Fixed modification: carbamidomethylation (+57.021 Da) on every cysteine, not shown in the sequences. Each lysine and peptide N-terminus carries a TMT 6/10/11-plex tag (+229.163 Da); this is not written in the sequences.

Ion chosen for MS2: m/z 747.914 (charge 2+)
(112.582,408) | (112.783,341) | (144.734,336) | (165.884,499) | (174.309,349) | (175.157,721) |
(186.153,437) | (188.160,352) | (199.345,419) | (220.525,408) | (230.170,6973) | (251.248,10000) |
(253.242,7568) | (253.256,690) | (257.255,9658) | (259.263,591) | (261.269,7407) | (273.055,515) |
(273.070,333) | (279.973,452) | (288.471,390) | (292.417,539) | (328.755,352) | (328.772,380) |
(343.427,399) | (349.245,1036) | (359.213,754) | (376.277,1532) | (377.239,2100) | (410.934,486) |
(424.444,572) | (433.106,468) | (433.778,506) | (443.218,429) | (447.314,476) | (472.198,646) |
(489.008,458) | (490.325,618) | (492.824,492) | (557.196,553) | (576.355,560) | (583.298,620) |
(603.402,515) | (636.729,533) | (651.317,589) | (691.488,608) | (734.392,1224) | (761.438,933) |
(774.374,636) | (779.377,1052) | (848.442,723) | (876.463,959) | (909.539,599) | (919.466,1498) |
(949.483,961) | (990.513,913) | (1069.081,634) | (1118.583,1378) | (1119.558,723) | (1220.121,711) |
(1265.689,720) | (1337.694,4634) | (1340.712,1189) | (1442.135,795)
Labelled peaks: y1 376.277 | y3 576.355 | y5 761.438 | y6 876.463 | y8 1118.583 | b1 377.239 | b2 490.325 | b4 734.392 | b5 848.442 | b6 919.466 | b7 990.513 | b8 1119.558 | a1 349.245 | whole tag 230.170
ID: FIEDNAAEK
Confidence: high
Modifications: only the fixed ones | Formula: C61[13C]8H109N13[15N]2O21 | Matched intensity: 25% | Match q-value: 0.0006 | Protein match: N-acyl-aliphatic-L-amino acid amidohydrolase (MGAL_10B072487, A0A8B6CSM8) | Precursor neutral mass: 1493.813 Da | Order not shown by the fragments: none

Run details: This sample is of Mytilus galloprovincialis origin. Sample conditions: run type: fraction series; material: gills; mixed conditions: control, solvent control (acetone) and TDCPP 10 µg/L at 7 and 28 days; extract: high pH reversed-phase peptide fraction; fraction: fraction 3. Digestion protease: trypsin. MS instrument: LTQ Orbitrap Elite.